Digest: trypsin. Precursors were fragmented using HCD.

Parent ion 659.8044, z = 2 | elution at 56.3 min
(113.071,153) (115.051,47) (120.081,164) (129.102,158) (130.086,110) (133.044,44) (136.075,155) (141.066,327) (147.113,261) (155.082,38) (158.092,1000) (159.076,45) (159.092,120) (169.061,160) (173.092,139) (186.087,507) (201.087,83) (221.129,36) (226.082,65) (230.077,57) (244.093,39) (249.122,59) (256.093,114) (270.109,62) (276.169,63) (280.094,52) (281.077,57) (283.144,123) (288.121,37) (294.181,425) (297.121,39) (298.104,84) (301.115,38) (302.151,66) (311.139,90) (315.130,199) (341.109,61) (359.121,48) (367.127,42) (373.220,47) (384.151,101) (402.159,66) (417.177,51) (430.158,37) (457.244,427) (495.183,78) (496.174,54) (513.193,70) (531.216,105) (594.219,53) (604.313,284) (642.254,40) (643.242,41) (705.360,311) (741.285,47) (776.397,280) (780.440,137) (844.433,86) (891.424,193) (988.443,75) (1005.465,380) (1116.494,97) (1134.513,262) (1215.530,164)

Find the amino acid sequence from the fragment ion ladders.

The precursor at m/z 659.8044, charge 2+, has a neutral mass of 1317.594 Da.

The y ladder begins at 19.018 (water plus a proton) and is read from the C-terminus:
y1 147.113: +128.095 = K
y2 294.181: +147.068 = F
y3 457.244: +163.063 = Y
y4 604.313: +147.069 = F
y5 705.360: +101.047 = T
y6 776.397: +71.037 = A
What is left from the last y ion to MH+: 542.20 = a gap (residues unknown)

The b ladder begins at 1.007 (a proton) and is read from the N-terminus:
b2 186.087: +185.080 = a gap that fits A + N, or G + Q (order open)
b3 315.130: +129.043 = E

The complement of y 776.397 lies 228.08 from b 315.130: a gap that fits M + P, or N + N (order open)

Combined: [185.080]E[228.08]ATFYFK. These steps give only the mass of each gap.

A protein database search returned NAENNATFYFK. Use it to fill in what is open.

185.080 Da is NA, whose residues add up to 185.080.
228.08 Da is NN, whose residues add up to 228.086.
The peptide's calculated mass is 1317.599 Da.

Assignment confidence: 99%
Identified fragments: imm F at 120.081; y1-H2O at 129.102; y1-NH3 at 130.086; imm Y at 136.075; y1 at 147.113; internal-AT-H2O at 155.082; a2 at 158.092; b2-NH3 at 169.061; internal-AT at 173.092; b2 at 186.087; internal-AE at 201.087; internal-TF-CO at 221.129; internal-EN-H2O at 226.082; internal-EN at 244.093; internal-TF at 249.122; y2-H2O at 276.169; internal-FY-CO at 283.144; y2 at 294.181; b3-H2O at 297.121; b3-NH3 at 298.104; internal-FY at 311.139; b3 at 315.130; y3 at 457.244; y4 at 604.313; y5 at 705.360; y6 at 776.397; y9-NH3 at 1116.494